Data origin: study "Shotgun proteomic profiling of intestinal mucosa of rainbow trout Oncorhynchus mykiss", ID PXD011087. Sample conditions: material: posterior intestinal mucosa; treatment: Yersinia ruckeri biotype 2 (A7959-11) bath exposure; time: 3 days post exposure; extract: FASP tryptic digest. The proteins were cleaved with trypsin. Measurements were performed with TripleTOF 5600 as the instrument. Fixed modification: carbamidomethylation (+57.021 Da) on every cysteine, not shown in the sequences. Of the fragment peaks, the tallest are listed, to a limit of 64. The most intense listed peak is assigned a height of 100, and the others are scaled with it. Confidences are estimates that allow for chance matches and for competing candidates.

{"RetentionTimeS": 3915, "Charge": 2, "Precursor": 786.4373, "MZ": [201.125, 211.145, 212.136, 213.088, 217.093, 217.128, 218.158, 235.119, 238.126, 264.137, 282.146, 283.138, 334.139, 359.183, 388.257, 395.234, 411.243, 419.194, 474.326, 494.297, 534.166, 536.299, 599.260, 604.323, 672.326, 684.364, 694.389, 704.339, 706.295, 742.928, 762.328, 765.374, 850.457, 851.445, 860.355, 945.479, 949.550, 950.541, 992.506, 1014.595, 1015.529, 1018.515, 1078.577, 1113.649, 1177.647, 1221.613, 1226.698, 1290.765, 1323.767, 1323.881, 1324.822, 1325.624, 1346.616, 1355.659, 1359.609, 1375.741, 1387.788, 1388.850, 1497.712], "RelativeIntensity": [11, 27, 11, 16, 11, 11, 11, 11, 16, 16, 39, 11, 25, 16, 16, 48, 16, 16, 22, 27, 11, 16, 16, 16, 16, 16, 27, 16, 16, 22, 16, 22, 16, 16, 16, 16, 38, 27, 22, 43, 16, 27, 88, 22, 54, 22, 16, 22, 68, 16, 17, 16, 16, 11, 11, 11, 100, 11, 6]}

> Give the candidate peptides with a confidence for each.
- SPPLVEGSM[Oxidation]ALTILK - 99%

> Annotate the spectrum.
474.326 is y4; 949.550 is y9; 1078.577 is y10 +E; 1177.647 is y11 +V; 1387.788 is y13 +PL; 694.389 is y13(2+); 742.928 is y14(2+) +P; 282.146 is b3 +SPP; 395.234 is b4 +L; 494.297 is b5 +V; 1113.649 is y11-CH4SO; 264.137 is b3-H2O; 419.194 is internal SM[Oxidation]AL

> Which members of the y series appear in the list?
y4, y9, y10, y11, y13 and y14.

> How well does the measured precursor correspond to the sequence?
Theoretical m/z = 786.4393, thus error = -2.5 ppm.

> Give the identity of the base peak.
At m/z 1387.788 the ion is y13, which denotes the last 13 residues (PLVEGSMALTILK), charge 1+.

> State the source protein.
Ependymin (GSONMT00012779001, A0A060XXK9), residues 27 to 41.